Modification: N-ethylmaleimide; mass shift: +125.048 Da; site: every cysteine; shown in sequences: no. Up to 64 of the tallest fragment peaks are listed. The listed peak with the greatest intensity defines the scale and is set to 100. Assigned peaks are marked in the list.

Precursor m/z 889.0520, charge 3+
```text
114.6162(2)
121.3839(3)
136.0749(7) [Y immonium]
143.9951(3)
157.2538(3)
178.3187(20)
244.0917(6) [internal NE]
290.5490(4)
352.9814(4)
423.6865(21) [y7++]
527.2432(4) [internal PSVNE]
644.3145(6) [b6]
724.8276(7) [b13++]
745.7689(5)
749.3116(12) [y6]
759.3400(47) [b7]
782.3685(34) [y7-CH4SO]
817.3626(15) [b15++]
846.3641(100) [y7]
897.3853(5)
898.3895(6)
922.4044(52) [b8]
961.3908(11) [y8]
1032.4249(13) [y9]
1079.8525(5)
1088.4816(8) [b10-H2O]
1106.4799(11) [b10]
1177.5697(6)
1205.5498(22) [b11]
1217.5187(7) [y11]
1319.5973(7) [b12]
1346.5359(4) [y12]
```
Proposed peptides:
- REGGPFDYPSVNENAADPPM[+15.9949]ENDK	0.90
PTMs: oxidation on M20
Monoisotopic mass: 2664.1398 Da
Error: -2.1 ppm
Explained intensity: 86%
Bond coverage: 11 of 23
Taxon: Rhodotorula toruloides
Precursor neutral mass: 2664.134 Da
Residues the ladder does not order: R1-F6, P9-S10, N14-A15, P19-K24

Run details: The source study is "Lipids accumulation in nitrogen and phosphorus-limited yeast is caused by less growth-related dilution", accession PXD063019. The study's record names Yarrowia lipolytica and Rhodotorula toruloides. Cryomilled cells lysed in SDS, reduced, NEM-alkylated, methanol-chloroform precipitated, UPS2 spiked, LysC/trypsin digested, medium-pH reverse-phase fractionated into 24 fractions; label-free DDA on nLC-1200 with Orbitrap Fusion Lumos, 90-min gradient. Sample conditions: strain: IFO0880; material: cells; method: label-free data-dependent acquisition, Orbitrap Fusion Lumos. The digest was prepared with trypsin. Precursor fragmentation: HCD.